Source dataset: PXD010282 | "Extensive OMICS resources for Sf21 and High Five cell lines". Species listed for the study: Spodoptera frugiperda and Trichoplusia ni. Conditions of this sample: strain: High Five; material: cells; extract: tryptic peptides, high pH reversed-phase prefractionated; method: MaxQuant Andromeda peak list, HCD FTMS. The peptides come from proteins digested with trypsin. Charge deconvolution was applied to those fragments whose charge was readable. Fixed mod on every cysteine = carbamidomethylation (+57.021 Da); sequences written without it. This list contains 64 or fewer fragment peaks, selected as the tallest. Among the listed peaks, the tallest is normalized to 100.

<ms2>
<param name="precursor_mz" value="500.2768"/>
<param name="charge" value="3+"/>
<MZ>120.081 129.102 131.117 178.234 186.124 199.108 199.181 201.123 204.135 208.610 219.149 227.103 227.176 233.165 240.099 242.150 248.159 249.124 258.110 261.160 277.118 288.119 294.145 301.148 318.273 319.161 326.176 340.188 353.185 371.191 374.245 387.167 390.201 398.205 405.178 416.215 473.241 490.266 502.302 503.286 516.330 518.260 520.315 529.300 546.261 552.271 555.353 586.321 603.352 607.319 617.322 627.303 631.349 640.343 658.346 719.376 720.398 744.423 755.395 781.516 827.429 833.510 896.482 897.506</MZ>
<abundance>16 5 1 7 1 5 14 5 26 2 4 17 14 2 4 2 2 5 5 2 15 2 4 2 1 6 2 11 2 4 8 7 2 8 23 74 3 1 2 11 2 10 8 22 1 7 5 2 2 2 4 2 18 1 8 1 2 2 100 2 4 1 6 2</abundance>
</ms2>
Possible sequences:
  LLFEQIPEIPDGK - 99%
Modifications: none
Chemical formula: C70H111N15O21
Precursor error: +0.4 ppm
Matched intensity: 85%
Observed mass: 1497.809 Da
Order not fixed by the main ion series: G12-K13
Marked peaks: 120.081 is imm F, 129.102 is y1-18, 186.124 is y2-18, 199.108 is int. PE-28, 199.181 is a2, 204.135 is y2, 208.610 is y4^2, 227.103 is int. PE, 227.176 is b2, 233.165 is int. LF-28, 240.099 is int. EQ-18, 242.150 is int. QI, 249.124 is int. FE-28, 258.110 is int. EQ, 261.160 is int. LF, 277.118 is int. FE, 301.148 is y3-18, 319.161 is y3, 340.188 is int. IPE, 353.185 is int. EQI-18, 371.191 is int. EQI, 374.245 is b3, 387.167 is int. FEQ-18, 390.201 is int. LFE, 398.205 is y4-18, 405.178 is int. FEQ, 416.215 is y4, 503.286 is b4, 518.260 is int. LFEQ, 529.300 is y5, 552.271 is int. PEIPD, 603.352 is a5, 631.349 is b5, 658.346 is y6, 744.423 is b6, 755.395 is y7